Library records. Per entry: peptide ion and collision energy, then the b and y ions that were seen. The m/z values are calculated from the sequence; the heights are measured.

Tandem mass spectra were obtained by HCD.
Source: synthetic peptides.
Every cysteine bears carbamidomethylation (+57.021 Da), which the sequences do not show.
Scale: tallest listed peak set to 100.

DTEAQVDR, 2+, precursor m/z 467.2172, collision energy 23
* mz: 175.119 | height: 19 | assignment: y1
* mz: 217.082 | height: 66 | assignment: b2
* mz: 290.146 | height: 34 | assignment: y2
* mz: 346.124 | height: 17 | assignment: b3
* mz: 359.180 | height: 13 | assignment: y6(2+)
* mz: 389.214 | height: 41 | assignment: y3
* mz: 417.162 | height: 12 | assignment: b4
* mz: 517.273 | height: 58 | assignment: y4
* mz: 588.310 | height: 100 | assignment: y5
* mz: 717.353 | height: 99 | assignment: y6

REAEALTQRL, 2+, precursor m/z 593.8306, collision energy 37
* mz: 132.102 | height: 9 | assignment: y1
* mz: 279.138 | height: 3 | assignment: b5(2+)
* mz: 286.151 | height: 26 | assignment: b2
* mz: 288.203 | height: 8 | assignment: y2
* mz: 335.680 | height: 2 | assignment: b6(2+)
* mz: 357.188 | height: 7 | assignment: b3
* mz: 386.203 | height: 10 | assignment: b7(2+)
* mz: 416.262 | height: 10 | assignment: y3
* mz: 486.231 | height: 51 | assignment: b4
* mz: 515.780 | height: 9 | assignment: y9(2+)
* mz: 517.309 | height: 19 | assignment: y4
* mz: 528.283 | height: 55 | assignment: b9(2+)
* mz: 557.268 | height: 84 | assignment: b5
* mz: 630.393 | height: 14 | assignment: y5
* mz: 670.352 | height: 100 | assignment: b6
* mz: 701.430 | height: 47 | assignment: y6
* mz: 771.400 | height: 55 | assignment: b7
* mz: 830.473 | height: 17 | assignment: y7
* mz: 899.458 | height: 43 | assignment: b8
* mz: 901.510 | height: 54 | assignment: y8
* mz: 1030.553 | height: 45 | assignment: y9

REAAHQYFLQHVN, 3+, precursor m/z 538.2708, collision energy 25
* mz: 133.061 | height: 11 | assignment: y1
* mz: 232.129 | height: 21 | assignment: y2
* mz: 283.146 | height: 23 | assignment: b5(2+)
* mz: 347.175 | height: 100 | assignment: b6(2+)
* mz: 369.188 | height: 16 | assignment: y3
* mz: 379.203 | height: 3 | assignment: y6(2+)
* mz: 428.225 | height: 11 | assignment: b4
* mz: 428.707 | height: 52 | assignment: b7(2+)
* mz: 460.735 | height: 2 | assignment: y7(2+)
* mz: 497.247 | height: 10 | assignment: y4
* mz: 502.241 | height: 31 | assignment: b8(2+)
* mz: 524.764 | height: 15 | assignment: y8(2+)
* mz: 558.783 | height: 23 | assignment: b9(2+)
* mz: 565.284 | height: 58 | assignment: b5
* mz: 593.294 | height: 5 | assignment: y9(2+)
* mz: 610.331 | height: 15 | assignment: y5
* mz: 622.812 | height: 71 | assignment: b10(2+)
* mz: 691.342 | height: 52 | assignment: b11(2+)
* mz: 693.343 | height: 5 | assignment: b6
* mz: 740.876 | height: 5 | assignment: b12(2+)
* mz: 757.399 | height: 21 | assignment: y6
* mz: 920.462 | height: 19 | assignment: y7
* mz: 1048.521 | height: 3 | assignment: y8
* mz: 1244.617 | height: 5 | assignment: b10